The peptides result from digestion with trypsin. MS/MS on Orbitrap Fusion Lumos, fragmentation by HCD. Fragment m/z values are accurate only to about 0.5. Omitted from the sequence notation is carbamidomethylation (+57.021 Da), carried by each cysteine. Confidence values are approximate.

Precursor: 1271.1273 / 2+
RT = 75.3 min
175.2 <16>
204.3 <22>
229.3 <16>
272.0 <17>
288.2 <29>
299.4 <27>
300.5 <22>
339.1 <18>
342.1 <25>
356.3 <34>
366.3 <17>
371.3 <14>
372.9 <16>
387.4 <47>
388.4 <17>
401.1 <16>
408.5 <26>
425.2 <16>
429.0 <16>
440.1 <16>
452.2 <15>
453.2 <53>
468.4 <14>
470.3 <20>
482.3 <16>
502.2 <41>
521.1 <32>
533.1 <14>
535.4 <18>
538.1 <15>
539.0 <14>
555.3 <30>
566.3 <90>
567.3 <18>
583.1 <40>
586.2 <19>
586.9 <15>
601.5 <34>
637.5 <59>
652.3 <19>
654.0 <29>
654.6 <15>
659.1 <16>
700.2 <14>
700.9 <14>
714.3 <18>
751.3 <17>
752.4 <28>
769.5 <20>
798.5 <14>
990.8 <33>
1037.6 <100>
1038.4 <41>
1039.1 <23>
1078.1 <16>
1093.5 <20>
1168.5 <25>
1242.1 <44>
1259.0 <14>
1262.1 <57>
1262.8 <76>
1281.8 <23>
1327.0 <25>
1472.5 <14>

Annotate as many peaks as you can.
  175.2 y1
  288.2 y2
  387.4 y3
  502.2 y4
  601.5 y5
  714.3 y6
  1037.6 y9
  1168.5 y10
  1093.5 y20++
  356.3 b3
  470.3 b4
  583.1 b5
  769.5 b7
  339.1 b3-NH3
  452.2 b4-H2O
  453.2 b4-NH3
  566.3 b5-NH3
  751.3 b7-H2O
  752.4 b7-NH3
  555.3 a5
  1262.1 precursor-H2O++
  388.4 y3 iso1
  567.3 b5-NH3 iso1
  1038.4 y9 iso1

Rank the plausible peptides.
QLNNLADSTEEGTMPPELVDVIR [99%]

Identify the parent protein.
Guanine nucleotide-binding protein G(t) subunit alpha-2 (Gnat2, P50149), residues 106 to 128.

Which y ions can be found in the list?
y1, y2, y3, y4, y5, y6, y9, y10 and y20.